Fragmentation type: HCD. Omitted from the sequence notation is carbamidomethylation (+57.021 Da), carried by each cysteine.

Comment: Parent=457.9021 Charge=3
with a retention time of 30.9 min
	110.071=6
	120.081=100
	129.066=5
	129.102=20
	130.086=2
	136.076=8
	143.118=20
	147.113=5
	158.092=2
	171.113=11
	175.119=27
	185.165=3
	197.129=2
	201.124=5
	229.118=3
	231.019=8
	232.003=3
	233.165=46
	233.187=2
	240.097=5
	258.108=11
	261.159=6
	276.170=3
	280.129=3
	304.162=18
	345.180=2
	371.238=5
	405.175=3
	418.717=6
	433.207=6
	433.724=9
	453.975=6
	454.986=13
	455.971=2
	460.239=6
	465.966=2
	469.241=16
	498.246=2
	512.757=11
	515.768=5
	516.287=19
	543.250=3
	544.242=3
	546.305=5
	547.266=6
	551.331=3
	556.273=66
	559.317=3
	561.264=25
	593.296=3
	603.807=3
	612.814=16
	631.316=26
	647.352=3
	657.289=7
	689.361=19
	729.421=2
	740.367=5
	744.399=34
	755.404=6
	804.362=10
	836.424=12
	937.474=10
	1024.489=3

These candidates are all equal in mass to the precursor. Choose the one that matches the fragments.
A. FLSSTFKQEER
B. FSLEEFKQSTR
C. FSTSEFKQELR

A = FLSSTFKQEER.

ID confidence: firm
Fragment matches:
- 120.081: immonium F
- 158.092: y1-NH3
- 175.119: y1
- 201.124: internal LS
- 233.165: a2
- 240.097: internal QE-H2O
- 258.108: internal QE
- 261.159: b2
- 276.170: internal FK
- 304.162: y2
- 345.180: y5^2+
- 418.717: y6^2+
- 433.207: y3
- 460.239: y7-H2O^2+
- 469.241: y7^2+
- 512.757: y8^2+
- 543.250: y4-H2O
- 544.242: y4-NH3
- 547.266: y9-H2O^2+
- 556.273: y9^2+
- 561.264: y4
- 603.807: y10-H2O^2+
- 612.814: y10^2+
- 689.361: y5
- 836.424: y6
- 937.474: y7